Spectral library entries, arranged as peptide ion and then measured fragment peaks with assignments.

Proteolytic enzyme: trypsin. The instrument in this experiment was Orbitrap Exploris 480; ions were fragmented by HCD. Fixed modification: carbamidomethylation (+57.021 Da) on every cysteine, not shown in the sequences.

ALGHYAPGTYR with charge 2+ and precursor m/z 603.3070
136.075 28 Y immonium
136.086 25
138.066 23
157.132 220 a2
164.081 56
167.092 176 internal GH-CO
175.118 105 y1
178.060 51
179.879 20
185.127 65 b2
195.086 260 internal GH
235.285 18
249.168 25
273.133 38 internal HY-CO
301.127 61 internal HY
308.169 32 internal LGH
321.153 19 y2-NH3
336.164 20
338.179 29 y2
344.167 25
351.211 302 a4
352.210 23
358.147 117 internal GHY
379.207 202 b4
429.188 59 internal GHYA
471.230 22 internal LGHY
482.732 339 y8++
493.726 104
496.257 25
497.250 22
500.225 24
511.242 308 y9++
514.275 129 a5
542.267 155 b5
567.784 81 y10++
576.277 35 y5-NH3
578.280 23
585.317 59
585.786 44
593.300 628 y5
613.305 145 b6
647.314 30 y6-NH3
664.337 691 y6
783.365 24
827.398 999 y7
940.482 21
964.454 59 y8
1021.475 195 y9
Chance of being right: 99%

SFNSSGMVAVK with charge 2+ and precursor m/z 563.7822
120.080 167 F immonium
129.101 67 y1-H2O
130.085 65 y1-NH3
133.060 19
136.075 28
141.099 19
147.112 121 y1
155.081 19
157.131 25
162.090 46
171.112 41 internal VA
171.423 19
173.127 37
174.086 27 internal NS-CO
175.118 57
183.146 19
201.121 32
202.081 46 internal NS
207.111 999 a2
218.857 16
229.116 27
235.105 246 b2
239.718 16
246.180 27 y2
262.116 42 internal FN
270.179 209 internal VAV
317.216 100 y3
349.147 40 b3
355.268 42
372.190 124
416.284 50 y4
429.221 21
437.720 22 y9-H2O++
438.217 30 y9-NH3++
446.204 23
477.173 18
506.734 30
507.765 21
534.273 20
546.256 23
555.273 20
604.344 81 y6
615.284 19
627.295 18
630.253 46
632.291 20
646.316 42
647.288 25
691.373 146 y7
729.315 22
743.373 453
743.530 33
760.384 21
778.404 185 y8
779.418 55
874.438 47 y9-H2O
875.416 116 y9-NH3
876.430 42
892.448 353 y9
893.438 130
Chance of being right: 99%